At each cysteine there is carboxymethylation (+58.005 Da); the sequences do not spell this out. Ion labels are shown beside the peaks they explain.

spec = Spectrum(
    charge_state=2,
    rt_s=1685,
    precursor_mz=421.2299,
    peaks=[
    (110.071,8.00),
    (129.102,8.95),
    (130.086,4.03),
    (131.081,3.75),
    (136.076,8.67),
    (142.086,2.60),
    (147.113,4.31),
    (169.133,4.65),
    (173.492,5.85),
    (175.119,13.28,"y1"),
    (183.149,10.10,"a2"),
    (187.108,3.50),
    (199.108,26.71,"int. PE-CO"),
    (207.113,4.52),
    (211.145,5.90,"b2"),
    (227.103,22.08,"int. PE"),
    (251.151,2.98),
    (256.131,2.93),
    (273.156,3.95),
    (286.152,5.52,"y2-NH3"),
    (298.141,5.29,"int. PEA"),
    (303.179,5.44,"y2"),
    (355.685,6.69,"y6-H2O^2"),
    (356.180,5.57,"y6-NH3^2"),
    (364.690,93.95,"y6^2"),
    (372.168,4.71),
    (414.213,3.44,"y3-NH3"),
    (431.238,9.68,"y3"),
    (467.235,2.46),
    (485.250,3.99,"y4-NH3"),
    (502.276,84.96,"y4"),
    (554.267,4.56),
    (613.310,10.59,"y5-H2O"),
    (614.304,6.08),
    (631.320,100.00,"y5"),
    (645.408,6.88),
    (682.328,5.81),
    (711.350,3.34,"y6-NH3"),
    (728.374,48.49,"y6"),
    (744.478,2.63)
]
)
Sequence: LPEAQQR
Confidence: high, 99%
Close rivals: nothing close
Mods: none
Formula: C35H60N12O12
Calculated monoisotopic mass: 840.4454 Da
Source protein: Rho guanine nucleotide exchange factor 7 (ARHGEF7, Q14155)
Taxon: Homo sapiens
Observed mass: 840.445 Da

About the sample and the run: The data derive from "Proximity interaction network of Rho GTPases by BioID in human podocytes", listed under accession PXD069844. Sample: Homo sapiens. Sample conditions: material: immortalized podocytes, streptavidin pulldown; treatment: BioID bait Rac1; genotype: nucleotide-free mutant. The proteins underwent trypsin digestion. Run on Orbitrap Fusion.